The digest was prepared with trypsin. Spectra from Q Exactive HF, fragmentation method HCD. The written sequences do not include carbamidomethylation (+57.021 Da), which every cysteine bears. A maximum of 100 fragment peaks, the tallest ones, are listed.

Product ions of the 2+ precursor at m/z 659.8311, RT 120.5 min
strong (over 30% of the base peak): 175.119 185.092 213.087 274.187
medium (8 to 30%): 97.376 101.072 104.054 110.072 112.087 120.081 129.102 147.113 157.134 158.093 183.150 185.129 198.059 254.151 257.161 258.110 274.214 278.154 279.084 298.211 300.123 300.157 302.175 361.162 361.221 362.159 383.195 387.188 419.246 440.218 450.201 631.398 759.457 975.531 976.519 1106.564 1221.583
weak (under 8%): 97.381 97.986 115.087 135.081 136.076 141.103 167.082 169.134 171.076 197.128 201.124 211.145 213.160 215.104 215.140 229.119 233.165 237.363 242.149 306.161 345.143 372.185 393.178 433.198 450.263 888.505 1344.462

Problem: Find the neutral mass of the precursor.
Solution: With 1.00728 as the proton mass, (m/z − 1.00728) × 2 = 1317.648 Da.

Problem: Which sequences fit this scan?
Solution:
  PDMSEQLVLMR, probability 0.99

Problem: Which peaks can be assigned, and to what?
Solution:
* 175.119 = y1
* 213.087 = b2
* 185.092 = a2
* 158.093 = y1-NH3
* 104.054 = Imm-M
* 1221.583 = y10
* 975.531 = y8
* 631.398 = y5
* 759.457 = y6
* 1106.564 = y9
* 101.072 = Imm-Q
* 419.246 = y3
* 112.087 = Imm-R-NH3
* 888.505 = y7
* 345.143 = int(SEQ)
* 306.161 = y2

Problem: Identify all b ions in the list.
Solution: b2.

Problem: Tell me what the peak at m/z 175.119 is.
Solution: Ion: y1. m/z: 175.119. Corresponds to the last residue (R), charge 1+.

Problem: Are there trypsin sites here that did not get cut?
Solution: Zero.

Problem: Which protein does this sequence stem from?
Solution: Dynein-1-alpha heavy chain, flagellar inner arm I1 complex (DHC1, Q9SMH3), residues 2150 to 2160; it is shared, with other genes numbering 1.